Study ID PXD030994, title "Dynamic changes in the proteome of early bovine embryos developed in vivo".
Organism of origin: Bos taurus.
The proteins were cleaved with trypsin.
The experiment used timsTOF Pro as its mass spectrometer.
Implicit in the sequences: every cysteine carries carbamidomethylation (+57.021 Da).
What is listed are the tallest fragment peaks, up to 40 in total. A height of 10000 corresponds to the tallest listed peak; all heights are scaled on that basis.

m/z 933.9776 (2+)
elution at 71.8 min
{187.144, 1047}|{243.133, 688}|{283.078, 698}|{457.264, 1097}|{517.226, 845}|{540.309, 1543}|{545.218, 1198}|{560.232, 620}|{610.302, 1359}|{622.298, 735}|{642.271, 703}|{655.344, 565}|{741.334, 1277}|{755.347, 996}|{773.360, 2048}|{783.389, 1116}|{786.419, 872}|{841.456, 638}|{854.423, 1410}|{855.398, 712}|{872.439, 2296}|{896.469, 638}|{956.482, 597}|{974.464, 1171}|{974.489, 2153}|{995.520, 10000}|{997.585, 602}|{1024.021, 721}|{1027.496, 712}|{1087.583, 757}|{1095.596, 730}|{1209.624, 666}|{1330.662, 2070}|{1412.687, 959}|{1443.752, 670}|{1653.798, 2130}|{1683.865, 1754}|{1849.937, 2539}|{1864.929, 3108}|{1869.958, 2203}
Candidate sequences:
- TILESNDVPGM[Oxidation]LAYSLK: fairly high
Bonds covered: 5 of 16; Residues the ladder does not order: T1-E4, S5-N6, P9-G10, M11-K17
Explained peaks: 187.144 a2; 457.264 b4; 755.347 b7-H2O; 773.360 b7; 841.456 y7; 854.423 b8-H2O; 855.398 b8-NH3; 872.439 b8; 995.520 y9; 1209.624 y11